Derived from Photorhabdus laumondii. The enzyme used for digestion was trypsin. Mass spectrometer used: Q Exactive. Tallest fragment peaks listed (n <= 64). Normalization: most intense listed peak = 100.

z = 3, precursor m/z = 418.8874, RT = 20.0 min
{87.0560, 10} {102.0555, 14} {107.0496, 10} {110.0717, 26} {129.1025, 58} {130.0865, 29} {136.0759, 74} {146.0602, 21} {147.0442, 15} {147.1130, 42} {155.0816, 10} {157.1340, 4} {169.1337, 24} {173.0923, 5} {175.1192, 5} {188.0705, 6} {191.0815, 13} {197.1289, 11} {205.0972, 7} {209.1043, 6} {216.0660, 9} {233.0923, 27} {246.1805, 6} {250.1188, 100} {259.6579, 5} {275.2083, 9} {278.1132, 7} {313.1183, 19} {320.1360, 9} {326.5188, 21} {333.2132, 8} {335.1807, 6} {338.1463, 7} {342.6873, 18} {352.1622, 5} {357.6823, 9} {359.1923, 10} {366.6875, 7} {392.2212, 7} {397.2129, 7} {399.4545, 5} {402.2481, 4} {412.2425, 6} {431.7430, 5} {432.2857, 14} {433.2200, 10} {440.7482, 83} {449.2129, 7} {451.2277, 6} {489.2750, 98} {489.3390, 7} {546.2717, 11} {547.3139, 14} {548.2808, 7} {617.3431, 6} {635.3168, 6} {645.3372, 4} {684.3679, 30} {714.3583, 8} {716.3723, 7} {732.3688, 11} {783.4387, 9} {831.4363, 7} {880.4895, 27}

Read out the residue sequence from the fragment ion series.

Neutral precursor mass: 1253.640 Da, from m/z 418.8874 at charge 3+.

y ions: C-terminus first, starting mass water plus a proton (19.018):
y1 147.1130: +128.0952 = K
y2 246.1805: +99.0675 = V
y3 333.2132: +87.0327 = S
y4 432.2857: +99.0725 = V
y5 547.3139: +115.0282 = D
y6 684.3679: +137.0540 = H
y7 783.4387: +99.0708 = V
y8 880.4895: +97.0508 = P
Taking the last y ion from MH+ leaves 374.16 = an open gap

These singly charged ions give only part of the sequence: [gap 374.16]PVHDVSVK.

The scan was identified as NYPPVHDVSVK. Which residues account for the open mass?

374.16: NYP, 374.159 by calculation
The whole peptide comes to 1253.640 Da, against 1253.640 measured.

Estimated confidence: 0.99
Fragment matches:
m/z 87.0560: a(1)
m/z 110.0717: imm. H
m/z 129.1025: y(1)-H2O
m/z 130.0865: y(1)-NH3
m/z 136.0759: imm. Y
m/z 147.1130: y(1)
m/z 169.1337: int(PV-CO)
m/z 197.1289: int(PV)
m/z 246.1805: y(2)
m/z 250.1188: a(2)
m/z 278.1132: b(2)
m/z 326.5188: y(9)+++
m/z 333.2132: y(3)
m/z 342.6873: y(6)++
m/z 352.1622: int(VHD)
m/z 392.2212: y(7)++
m/z 431.7430: y(8)-H2O++
m/z 432.2857: y(4)
m/z 440.7482: y(8)++
m/z 449.2129: int(PVHD)
m/z 451.2277: int(VHDV)
m/z 489.2750: y(9)++
m/z 546.2717: int(PPVHD)
m/z 547.3139: y(5)
m/z 548.2808: int(PVHDV)
m/z 635.3168: int(PVHDVS)
m/z 645.3372: int(PPVHDV)
m/z 684.3679: y(6)
m/z 783.4387: y(7)
m/z 880.4895: y(8)